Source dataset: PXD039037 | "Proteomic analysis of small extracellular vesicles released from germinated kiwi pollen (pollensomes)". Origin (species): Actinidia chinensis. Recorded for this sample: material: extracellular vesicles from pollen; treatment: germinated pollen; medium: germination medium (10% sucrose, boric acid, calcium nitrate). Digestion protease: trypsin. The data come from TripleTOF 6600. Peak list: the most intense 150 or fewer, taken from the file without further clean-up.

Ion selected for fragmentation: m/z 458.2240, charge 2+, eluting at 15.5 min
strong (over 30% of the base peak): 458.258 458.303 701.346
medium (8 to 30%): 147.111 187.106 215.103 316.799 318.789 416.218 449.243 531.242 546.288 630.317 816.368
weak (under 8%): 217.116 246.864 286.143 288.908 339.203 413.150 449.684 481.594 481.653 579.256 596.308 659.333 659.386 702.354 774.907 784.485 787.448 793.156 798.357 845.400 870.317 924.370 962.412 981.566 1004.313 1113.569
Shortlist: {"VDAVDPDGK": 0.99}
Modifications: none
Monoisotopic mass: 914.4345 Da
Mass error: -1.2 ppm
Cleavages seen: 6 of 8
From protein: DNA-directed RNA polymerases II and V subunit 8A like (CEY00_Acc03105, A0A2R6RS13)
Taxon: Actinidia chinensis
Neutral mass: 914.433 Da
Fragment matches:
m/z 147.11: y1 +K
m/z 416.22: y4 +PDG
m/z 531.24: y5 +D
m/z 630.32: y6 +V
m/z 701.35: y7 +A
m/z 816.37: y8 +D
m/z 215.10: b2 +VD
m/z 286.14: b3 +A
m/z 798.36: y8-H2O
m/z 187.11: a2
m/z 702.35: y7 iso1